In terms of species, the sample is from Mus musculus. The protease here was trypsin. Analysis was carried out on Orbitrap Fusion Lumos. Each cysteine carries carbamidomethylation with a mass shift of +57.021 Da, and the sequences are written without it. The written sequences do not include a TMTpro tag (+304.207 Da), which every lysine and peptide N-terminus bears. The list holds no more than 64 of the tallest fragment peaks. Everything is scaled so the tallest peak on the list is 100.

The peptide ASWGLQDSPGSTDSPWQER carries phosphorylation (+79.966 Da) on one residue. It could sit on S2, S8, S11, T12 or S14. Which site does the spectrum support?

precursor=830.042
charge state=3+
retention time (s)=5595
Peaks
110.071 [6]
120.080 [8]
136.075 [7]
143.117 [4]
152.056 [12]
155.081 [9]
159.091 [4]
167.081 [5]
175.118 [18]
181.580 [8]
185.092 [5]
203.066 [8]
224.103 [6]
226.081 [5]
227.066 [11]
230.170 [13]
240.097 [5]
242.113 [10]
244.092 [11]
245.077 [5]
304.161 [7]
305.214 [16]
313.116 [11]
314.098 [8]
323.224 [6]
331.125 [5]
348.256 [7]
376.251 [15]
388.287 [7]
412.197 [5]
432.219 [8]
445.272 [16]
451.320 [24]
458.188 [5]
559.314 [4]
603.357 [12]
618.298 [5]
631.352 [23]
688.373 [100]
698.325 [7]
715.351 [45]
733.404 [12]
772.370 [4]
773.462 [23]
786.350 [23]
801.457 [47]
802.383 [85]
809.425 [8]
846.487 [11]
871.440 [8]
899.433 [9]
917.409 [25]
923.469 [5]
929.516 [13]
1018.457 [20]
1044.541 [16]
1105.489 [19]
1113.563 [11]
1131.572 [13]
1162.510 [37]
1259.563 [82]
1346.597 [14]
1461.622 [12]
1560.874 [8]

AS[+79.9663]WGLQDSPGSTDSPWQER, modified at S2. The signal assigned to b5 at 899.433, y12 at 1346.597 and y13 at 1461.622 is compatible with S2 and not with S8. Judged by y9 at 1105.489, y10 at 1162.510 and y11 at 1259.563, the fit is to S2 and not to S11. The signal assigned to y8 at 1018.457, y10 at 1162.510 and y11 at 1259.563 is compatible with S2 and not with T12.

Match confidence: almost certain, 99%
Fragment ions: 155.081 PG internal, 159.091 immonium W, 167.081 SP-H2O internal, 175.118 y1, 185.092 SP internal, 203.066 DS internal, 224.103 SPG-H2O internal, 242.113 SPG internal, 244.092 QD internal, 304.161 y2, 305.214 tag ion, 313.116 QDS-H2O internal, 331.125 QDS internal, 348.256 a1, 376.251 b1, 412.197 PWQ internal, 432.219 y3, 445.272 b2-H3PO4, 458.188 PGSTD internal, 618.298 y4, 631.352 b3-H3PO4, 688.373 b4-H3PO4, 698.325 y5-NH3, 715.351 y5, 786.350 b4, 801.457 b5-H3PO4, 802.383 y6, 871.440 a5, 899.433 b5, 917.409 y7, 929.516 b6-H3PO4, 1018.457 y8, 1044.541 b7-H3PO4, 1105.489 y9, 1131.572 b8-H3PO4, 1162.510 y10, 1259.563 y11, 1346.597 y12, 1461.622 y13